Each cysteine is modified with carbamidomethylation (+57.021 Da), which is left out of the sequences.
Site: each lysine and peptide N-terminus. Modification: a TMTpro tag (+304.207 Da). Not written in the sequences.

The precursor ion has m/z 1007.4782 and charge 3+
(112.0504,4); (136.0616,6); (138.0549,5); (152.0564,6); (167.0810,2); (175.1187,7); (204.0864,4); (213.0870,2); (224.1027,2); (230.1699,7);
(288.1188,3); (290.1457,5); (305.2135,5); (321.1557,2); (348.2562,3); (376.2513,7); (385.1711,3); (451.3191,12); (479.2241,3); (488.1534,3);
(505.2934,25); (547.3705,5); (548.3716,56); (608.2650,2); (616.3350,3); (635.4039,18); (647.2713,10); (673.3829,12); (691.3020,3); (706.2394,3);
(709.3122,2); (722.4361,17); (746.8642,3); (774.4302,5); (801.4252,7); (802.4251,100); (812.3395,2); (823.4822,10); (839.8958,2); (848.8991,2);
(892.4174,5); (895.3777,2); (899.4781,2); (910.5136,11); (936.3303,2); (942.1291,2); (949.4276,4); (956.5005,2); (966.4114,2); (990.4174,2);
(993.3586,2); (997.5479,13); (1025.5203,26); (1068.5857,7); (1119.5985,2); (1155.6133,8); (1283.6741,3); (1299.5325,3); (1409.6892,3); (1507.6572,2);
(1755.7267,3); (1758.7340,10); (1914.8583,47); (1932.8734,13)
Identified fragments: 451.3191 = y1 +K; 548.3716 = y2 +P; 635.4039 = y3 +S; 722.4361 = y4 +S; 823.4822 = y5 +T; 910.5136 = y6 +S; 997.5479 = y7 +S; 1068.5857 = y8 +A; 1155.6133 = y9 +S; 1283.6741 = y11 +GA; 376.2513 = b1 +A; 505.2934 = b2 +E; 673.3829 = b4 +PA; 802.4251 = b5 +E; 899.4781 = b6 +P; 956.5005 = b7 +G; 1507.6572 = b12; 1025.5203 = b8-H3PO4; 1409.6892 = b12-H3PO4; 348.2562 = a1; 774.4302 = a5; 288.1188 = int SAE; 385.1711 = int PSAE; 305.2135 = whole tag
Sequences that fit:
1. AEPAEPGS(+79.97)PSAETEGASASSTSSPK (95%)
PTMs: phosphorylation on S8; Molecular formula: C110[13C]14H201N28[15N]4O52P; Monoisotopic mass: 3019.4156 Da; Error: -0.9 ppm; Intensity explained: 64%; Bond coverage: 17 of 24; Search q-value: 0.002; From protein: Myristoylated alanine-rich C-kinase substrate (Marcks, P30009); Residues: 106-130; Organism: Rattus norvegicus; Order not fixed by the main ion series: P3-A4, S8-E12, T13-E14, G15-A16

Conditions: Organism of origin: Rattus norvegicus. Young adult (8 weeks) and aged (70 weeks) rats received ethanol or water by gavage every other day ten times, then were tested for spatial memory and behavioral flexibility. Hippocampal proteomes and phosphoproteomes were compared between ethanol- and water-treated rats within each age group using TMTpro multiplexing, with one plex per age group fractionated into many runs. Recorded for this sample: material: hippocampus; time: aged (70 weeks old at start); extract: phosphopeptide enrichment; tmt mix: ethanol gavage and water gavage rats; fraction: 11. Digestion protease: trypsin. Which instrument? Q Exactive HF.